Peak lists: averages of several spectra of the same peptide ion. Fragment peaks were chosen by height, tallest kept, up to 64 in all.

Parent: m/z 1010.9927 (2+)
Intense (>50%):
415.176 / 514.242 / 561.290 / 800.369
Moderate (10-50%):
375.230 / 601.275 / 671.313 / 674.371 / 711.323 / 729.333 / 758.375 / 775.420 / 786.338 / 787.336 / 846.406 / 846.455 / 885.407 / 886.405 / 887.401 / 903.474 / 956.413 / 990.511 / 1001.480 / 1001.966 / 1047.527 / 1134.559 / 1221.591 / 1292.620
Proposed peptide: DVEAVSQASSGSGATLGESLR
Match confidence: confident
PTMs: none | Calculated mass: 2019.9709 Da | Intensity explained: 78% | Cleavages seen: 14 of 20 | Order taken from the database: D1-A4, G17-E18, S19-R21
Ions assigned:
514.242,b5
561.290,y5
800.369,b8
415.176,b4
887.401,b9
1047.527,y11
1221.591,y13
1001.966,precursor-H2O^2
674.371,y6
1134.559,y12
1292.620,y14
711.323,b7-H2O
601.275,b6
729.333,b7
846.455,y8
775.420,y7
956.413,b10-H2O
375.230,y3
990.511,y10
903.474,y9

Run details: The sample was obtained from Zea mays. Peptide fragmentation: CID.